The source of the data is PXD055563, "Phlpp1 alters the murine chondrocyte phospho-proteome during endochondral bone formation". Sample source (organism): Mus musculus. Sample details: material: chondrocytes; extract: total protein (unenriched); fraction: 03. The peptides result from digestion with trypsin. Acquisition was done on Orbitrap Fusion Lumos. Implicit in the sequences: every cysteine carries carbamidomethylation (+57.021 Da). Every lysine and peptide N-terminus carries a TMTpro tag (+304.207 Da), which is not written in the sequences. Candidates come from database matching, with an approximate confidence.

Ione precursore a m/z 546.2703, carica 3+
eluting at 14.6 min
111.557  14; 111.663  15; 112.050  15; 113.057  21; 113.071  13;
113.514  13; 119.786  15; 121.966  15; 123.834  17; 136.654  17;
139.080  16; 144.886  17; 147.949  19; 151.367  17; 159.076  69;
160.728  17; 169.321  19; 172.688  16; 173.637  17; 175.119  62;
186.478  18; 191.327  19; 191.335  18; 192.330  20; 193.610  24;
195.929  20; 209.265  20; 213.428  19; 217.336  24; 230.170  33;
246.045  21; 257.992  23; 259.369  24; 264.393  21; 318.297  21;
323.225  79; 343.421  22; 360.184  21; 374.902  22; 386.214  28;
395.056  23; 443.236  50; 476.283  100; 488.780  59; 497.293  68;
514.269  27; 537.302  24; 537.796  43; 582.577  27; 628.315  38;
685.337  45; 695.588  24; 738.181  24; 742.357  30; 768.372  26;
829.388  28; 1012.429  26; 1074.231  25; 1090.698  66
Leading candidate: TGSGGGSSGGGGAGPGGR 90%
Mods: only the fixed ones | Elemental formula: C57[13C]7H106N22[15N]2O26 | Cleavages seen: 8 of 17 | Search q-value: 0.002 | Order not shown by the fragments: T1-S7, P15-G17
Marked peaks: 175.12 y1; 193.61 y4 2+; 386.21 y4; 443.24 y5; 514.27 y6; 628.32 y8; 685.34 y9; 742.36 y10; 829.39 y11